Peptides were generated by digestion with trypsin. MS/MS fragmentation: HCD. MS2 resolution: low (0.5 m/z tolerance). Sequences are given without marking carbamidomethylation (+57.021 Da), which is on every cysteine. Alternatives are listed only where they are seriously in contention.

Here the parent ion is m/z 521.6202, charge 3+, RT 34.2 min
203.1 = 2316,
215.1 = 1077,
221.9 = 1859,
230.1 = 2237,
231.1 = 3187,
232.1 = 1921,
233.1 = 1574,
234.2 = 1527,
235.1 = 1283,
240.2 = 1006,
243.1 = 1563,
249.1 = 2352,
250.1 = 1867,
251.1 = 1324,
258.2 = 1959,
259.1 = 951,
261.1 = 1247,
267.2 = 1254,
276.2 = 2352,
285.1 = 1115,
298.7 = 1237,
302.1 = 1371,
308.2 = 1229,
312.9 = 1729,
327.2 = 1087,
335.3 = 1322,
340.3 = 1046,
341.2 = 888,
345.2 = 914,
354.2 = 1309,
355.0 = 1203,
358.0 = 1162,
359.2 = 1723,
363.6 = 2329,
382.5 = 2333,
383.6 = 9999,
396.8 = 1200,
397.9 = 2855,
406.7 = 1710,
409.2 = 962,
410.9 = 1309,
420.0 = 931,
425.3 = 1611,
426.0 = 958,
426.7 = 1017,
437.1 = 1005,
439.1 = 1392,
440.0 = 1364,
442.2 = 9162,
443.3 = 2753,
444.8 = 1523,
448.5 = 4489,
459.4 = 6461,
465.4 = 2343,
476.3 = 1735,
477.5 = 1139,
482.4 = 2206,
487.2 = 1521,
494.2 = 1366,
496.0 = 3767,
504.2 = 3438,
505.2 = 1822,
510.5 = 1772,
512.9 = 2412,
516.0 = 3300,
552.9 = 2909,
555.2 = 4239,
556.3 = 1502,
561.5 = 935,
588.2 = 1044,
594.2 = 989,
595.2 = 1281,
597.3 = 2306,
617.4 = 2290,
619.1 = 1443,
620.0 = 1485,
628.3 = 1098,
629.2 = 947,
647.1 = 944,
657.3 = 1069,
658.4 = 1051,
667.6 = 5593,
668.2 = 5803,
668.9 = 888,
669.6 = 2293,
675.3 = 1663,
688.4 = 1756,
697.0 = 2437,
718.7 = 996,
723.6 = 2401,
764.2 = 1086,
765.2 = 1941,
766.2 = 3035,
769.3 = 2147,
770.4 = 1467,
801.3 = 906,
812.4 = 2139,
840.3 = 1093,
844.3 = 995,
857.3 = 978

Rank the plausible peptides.
AVHEGYHTLLPIGR
Probability: 99%
Runners-up: none found

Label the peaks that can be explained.
b4: 437.1
y4: 442.2
y4 isotope: 443.3
b8^2+: 448.5
b5: 494.2
y5: 555.2
y5 isotope: 556.3
y11^2+: 628.3
b6 or b12-H2O^2+: 657.3
y6: 668.2
y7: 769.3

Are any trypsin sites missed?
Missed cleavages: none.

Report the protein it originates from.
DNA mismatch repair protein MutL (mutL, P49850), residues 266 to 279.